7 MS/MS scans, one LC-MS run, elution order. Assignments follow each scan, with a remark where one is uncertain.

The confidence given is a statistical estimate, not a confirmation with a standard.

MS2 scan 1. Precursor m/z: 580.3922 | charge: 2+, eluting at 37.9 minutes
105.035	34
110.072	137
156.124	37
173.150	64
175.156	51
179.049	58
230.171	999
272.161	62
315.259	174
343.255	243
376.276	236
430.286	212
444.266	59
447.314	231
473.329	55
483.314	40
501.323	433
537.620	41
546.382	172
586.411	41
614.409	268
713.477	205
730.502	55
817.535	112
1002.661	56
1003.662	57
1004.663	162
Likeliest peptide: (+229.16)-LSAIVAK(+229.16), 90%
Elemental formula: C48[13C]8H100N10[15N]2O13; Bonds covered: 6 of 6; Taxon: Danio rerio
Identified fragments: 230.171 intact tag, 272.161 SAI internal, 315.259 a(1), 343.255 b(1), 376.276 y(1), 430.286 b(2), 447.314 y(2), 473.329 a(3), 483.314 b(3)-H2O, 501.323 b(3), 546.382 y(3), 586.411 a(4), 614.409 b(4), 713.477 b(5), 730.502 y(5), 817.535 y(6)

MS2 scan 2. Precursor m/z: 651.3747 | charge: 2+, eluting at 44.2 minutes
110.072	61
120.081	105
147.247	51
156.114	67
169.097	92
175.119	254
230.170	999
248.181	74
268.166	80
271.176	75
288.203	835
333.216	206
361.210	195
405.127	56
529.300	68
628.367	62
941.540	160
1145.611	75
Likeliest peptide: not identified

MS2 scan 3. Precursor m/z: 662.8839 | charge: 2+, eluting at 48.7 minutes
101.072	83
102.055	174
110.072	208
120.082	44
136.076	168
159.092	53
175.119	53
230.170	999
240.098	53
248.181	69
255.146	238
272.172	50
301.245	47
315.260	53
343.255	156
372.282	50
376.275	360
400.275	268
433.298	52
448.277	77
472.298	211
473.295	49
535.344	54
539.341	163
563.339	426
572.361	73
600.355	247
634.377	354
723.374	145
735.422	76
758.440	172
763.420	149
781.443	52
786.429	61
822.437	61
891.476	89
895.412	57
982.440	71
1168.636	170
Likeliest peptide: (+229.16)-LQYGSNGK(+229.16), 40%; (+229.16)-IQTMPRPPR, 10%
The evidence is split between these peptides.
Identified fragments for the first candidate: 101.072 Q immonium, 136.076 Y immonium, 230.170 intact tag, 315.260 a(1), 343.255 b(1), 376.275 y(1), 433.298 y(2), 634.377 b(3)

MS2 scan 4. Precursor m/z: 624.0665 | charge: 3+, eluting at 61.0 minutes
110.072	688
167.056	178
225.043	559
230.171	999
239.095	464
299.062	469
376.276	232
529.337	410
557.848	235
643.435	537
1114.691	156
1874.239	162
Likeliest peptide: (+229.16)-LK(+229.16)ELDGIPGIK(+229.16), 90%
Elemental formula: C78[13C]12H155N16[15N]3O22; Bonds covered: 4 of 10; Taxon: Danio rerio
Identified fragments: 230.171 intact tag, 376.276 y(1), 529.337 b(5)++, 557.848 b(6)++, 643.435 y(4), 1114.691 b(6)

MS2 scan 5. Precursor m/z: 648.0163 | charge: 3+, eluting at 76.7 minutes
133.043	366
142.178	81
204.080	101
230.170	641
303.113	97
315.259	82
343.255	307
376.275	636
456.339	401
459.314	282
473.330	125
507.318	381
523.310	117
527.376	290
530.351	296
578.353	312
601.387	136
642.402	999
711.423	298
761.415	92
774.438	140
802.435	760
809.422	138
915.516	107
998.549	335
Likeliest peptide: unknown

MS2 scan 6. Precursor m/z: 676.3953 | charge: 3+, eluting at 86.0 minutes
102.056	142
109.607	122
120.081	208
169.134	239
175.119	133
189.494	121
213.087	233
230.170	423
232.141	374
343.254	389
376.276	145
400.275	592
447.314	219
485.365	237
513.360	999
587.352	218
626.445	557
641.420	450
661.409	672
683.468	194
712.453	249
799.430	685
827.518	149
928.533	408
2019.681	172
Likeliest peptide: no reliable match

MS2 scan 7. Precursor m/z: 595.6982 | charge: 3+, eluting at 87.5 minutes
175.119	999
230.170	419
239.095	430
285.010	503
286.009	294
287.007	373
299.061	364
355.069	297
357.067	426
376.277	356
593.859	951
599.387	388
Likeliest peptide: (+229.16)-LK(+229.16)ELEDLLPTR, 45%
Identified fragments: 175.119 y(1), 230.170 intact tag, 593.859 b(6)++, 599.387 y(5)

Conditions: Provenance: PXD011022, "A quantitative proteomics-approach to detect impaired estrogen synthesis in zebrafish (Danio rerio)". Species: Danio rerio. Zebrafish were exposed for 21 days to the aromatase inhibitor fadrozole at 0, 0.1, 1 and 10 µg/L in a fish short-term reproduction assay to link aromatase inhibition with reproductive effects. Liver and gonad proteomes of each sex were quantified by TMT-6plex, with the dose groups and replicates pooled into one multiplexed run per tissue. Conditions of this sample: material: liver; time: 21 days exposure. Proteins were cut into peptides with trypsin. The mass spectrometer used for acquisition was Q Exactive.